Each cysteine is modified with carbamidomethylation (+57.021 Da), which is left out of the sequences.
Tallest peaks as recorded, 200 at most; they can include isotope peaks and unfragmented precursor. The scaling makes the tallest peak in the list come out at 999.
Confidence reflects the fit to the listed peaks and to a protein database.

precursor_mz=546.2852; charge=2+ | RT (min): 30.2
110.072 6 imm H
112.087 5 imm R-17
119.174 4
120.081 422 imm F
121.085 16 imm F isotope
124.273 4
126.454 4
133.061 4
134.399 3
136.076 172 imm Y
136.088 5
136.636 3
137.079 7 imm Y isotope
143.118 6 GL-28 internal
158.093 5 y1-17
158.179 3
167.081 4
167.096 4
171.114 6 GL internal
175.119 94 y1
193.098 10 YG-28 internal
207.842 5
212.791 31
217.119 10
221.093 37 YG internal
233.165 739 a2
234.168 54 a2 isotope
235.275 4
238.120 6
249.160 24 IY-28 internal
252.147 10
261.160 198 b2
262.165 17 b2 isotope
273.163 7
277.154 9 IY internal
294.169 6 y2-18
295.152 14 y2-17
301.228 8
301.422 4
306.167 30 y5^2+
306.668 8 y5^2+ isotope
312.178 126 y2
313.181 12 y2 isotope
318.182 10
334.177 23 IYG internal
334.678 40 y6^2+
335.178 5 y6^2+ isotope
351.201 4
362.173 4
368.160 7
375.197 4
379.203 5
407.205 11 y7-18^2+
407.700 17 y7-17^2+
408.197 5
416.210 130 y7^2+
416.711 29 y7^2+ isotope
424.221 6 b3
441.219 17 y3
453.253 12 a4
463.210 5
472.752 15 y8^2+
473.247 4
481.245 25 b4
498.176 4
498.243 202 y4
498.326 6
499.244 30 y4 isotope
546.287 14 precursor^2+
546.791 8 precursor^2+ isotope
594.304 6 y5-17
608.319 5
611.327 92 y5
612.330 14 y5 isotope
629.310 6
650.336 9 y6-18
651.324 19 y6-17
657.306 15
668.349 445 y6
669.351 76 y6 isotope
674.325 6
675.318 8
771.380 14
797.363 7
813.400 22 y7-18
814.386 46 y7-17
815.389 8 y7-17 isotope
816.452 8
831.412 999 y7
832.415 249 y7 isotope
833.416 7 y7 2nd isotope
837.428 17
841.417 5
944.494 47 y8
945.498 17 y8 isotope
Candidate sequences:
1. FIYGLGEHR (99%)
Modifications: none | Chemical formula: C51H74N14O13 | Error: -0.1 ppm | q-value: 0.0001 | Protein's organism: Danio rerio | Neutral mass: 1090.556 Da | Residues whose order the peaks leave open: none

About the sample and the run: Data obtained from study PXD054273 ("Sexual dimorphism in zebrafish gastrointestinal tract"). Species: Danio rerio. Sample conditions: material: gastrointestinal tract. enzyme=trypsin. Which instrument and fragmentation? Q Exactive HF and HCD.